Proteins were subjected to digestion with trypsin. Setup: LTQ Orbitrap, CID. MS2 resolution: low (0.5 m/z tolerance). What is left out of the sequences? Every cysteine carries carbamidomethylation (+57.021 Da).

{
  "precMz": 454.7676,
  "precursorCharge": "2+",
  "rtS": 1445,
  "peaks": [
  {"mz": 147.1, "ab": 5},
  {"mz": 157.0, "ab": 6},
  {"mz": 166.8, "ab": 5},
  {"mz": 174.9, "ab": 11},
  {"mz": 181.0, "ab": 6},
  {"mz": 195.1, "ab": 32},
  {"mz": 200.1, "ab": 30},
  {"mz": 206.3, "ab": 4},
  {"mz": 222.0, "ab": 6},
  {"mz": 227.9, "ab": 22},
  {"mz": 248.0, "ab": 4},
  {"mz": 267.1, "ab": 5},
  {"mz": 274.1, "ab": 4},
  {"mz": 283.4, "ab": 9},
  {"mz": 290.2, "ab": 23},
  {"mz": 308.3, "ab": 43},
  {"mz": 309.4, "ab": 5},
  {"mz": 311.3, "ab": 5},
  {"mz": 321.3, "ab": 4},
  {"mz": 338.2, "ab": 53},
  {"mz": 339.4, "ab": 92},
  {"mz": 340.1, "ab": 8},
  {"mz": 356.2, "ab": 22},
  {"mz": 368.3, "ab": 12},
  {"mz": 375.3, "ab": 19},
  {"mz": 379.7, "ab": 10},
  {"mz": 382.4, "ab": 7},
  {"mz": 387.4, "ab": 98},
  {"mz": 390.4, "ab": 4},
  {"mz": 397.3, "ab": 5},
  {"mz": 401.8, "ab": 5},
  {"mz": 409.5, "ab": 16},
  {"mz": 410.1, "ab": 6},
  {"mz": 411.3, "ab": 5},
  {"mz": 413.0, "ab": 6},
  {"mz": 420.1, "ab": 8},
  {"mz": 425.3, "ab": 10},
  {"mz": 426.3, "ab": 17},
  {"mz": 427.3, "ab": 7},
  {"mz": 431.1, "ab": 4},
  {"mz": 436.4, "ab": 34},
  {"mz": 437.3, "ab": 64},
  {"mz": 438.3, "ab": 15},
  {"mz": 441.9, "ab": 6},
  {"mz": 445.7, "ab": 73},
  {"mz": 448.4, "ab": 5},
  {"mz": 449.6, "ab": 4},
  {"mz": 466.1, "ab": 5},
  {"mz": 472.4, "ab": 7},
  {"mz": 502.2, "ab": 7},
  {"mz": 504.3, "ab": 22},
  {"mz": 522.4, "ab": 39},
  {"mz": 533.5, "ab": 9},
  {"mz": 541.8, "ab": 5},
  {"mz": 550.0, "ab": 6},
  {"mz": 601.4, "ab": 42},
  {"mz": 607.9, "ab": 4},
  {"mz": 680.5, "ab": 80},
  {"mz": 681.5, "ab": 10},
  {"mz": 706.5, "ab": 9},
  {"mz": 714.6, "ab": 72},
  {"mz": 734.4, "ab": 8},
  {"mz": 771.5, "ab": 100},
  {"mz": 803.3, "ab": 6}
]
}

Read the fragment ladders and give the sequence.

The precursor at m/z 454.7676, charge 2+, has a neutral mass of 907.521 Da.

We read the y series from the C-terminus, starting from water plus a proton (19.018):
y2 274.1: +255.1 = a gap (could be R + V, in either order)
y3 387.4: +113.3 = L/I
y4 502.2: +114.8 = D
y5 601.4: +99.2 = V
y6 714.6: +113.2 = L/I
y7 771.5: +56.9 = G
Step from the last y ion to MH+: 137.0 = H

Series: b; read from: N-terminus; start: a proton (1.007):
b2 195.1: +194.1 = a gap (could be G + H, or P + P, in either order)
b3 308.3: +113.2 = L/I
b5 522.4: +214.1 = a gap (could be D + V, or L/I + T, in either order)
b7 734.4: +212.0 = a gap (could be D + P, or L/I + V, in either order)
Whole peptide (MH+, less water) minus the last b ion: 156.1 = R

Between the cleavages of b 734.4 and y 274.1, by the precursor mass: 99.0 = V

Record: peptide HGIVDLVR, matched; mass 907.524 Da, calculated. The mass differences alone cannot distinguish L from I.

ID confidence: 99%
Identified fragments: 195.1: b2 | 274.1: y2 | 290.2: b3-H2O | 308.3: b3 | 387.4: y3 | 445.7: parent-H2O++ | 502.2: y4 | 504.3: b5-H2O | 522.4: b5 | 601.4: y5 | 706.5: a7 | 714.6: y6 | 734.4: b7 | 771.5: y7